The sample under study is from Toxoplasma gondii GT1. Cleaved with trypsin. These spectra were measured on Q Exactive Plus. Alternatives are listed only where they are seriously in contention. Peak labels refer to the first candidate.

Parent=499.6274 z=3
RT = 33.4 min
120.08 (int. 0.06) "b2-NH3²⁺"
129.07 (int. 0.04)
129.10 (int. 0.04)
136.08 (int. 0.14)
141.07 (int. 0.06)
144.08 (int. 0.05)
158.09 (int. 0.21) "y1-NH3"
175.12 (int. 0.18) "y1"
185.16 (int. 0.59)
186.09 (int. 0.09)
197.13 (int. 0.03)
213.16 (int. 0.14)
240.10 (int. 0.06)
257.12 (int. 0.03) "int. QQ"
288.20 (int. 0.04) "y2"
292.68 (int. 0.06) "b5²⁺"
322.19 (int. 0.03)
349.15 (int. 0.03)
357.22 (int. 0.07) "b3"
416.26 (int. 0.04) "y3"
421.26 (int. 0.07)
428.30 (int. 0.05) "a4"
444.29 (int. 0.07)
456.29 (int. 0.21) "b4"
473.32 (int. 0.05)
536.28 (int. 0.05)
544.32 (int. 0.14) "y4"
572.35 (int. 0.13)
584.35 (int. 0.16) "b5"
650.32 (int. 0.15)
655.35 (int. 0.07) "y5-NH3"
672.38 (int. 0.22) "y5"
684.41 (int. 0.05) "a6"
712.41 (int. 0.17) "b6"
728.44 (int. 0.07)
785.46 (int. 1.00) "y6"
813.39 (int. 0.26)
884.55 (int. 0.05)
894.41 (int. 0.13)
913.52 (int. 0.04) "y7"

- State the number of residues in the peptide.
  It has 12 residues.

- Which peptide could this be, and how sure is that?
  RVTVQQLQQQIR
Match confidence: 99%

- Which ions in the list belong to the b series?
  b3, b4, b5 and b6.